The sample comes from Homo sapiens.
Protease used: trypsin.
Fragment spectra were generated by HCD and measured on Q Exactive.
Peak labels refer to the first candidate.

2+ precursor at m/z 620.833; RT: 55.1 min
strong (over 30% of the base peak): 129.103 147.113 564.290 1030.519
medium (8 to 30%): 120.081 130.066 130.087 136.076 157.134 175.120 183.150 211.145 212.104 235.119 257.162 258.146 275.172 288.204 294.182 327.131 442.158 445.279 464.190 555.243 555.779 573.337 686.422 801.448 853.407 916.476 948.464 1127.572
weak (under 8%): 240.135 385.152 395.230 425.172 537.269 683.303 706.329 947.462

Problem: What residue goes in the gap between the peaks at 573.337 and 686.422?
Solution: A gap of 113.085 fits leucine or isoleucine (L/I), residue mass 113.084.

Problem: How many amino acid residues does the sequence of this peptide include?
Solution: The peptide has 11 residues.

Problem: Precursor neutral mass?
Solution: The neutral mass is 1239.651 Da, from (m/z − 1.00728) × 2.

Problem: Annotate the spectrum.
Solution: 147.11 y1 +K; 275.17 y2 +Q; 445.28 y4 +GI; 573.34 y5 +Q; 686.42 y6 +L; 801.45 y7 +D; 916.48 y8 +D; 1030.52 y9 +N; 1127.57 y10 +P; 564.29 y10++; 211.15 b2 +LP; 555.24 b5 +NDD; 853.41 b8 +LQG; 129.10 y1-H2O; 130.09 y1-NH3; 257.16 y2-H2O; 258.15 y2-NH3; 555.78 y10-NH3++; 183.15 a2; 212.10 int(PN); 327.13 int(PND); 442.16 int(PNDD); 683.30 int(PNDDLQ)

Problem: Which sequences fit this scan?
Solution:
1. LPNDDLQGIQK, very strong, 99%

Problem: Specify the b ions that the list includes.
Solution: b2, b5 and b8.

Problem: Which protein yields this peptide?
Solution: Matrix metalloproteinase-16 (MMP16, P51512), residues 278 to 288.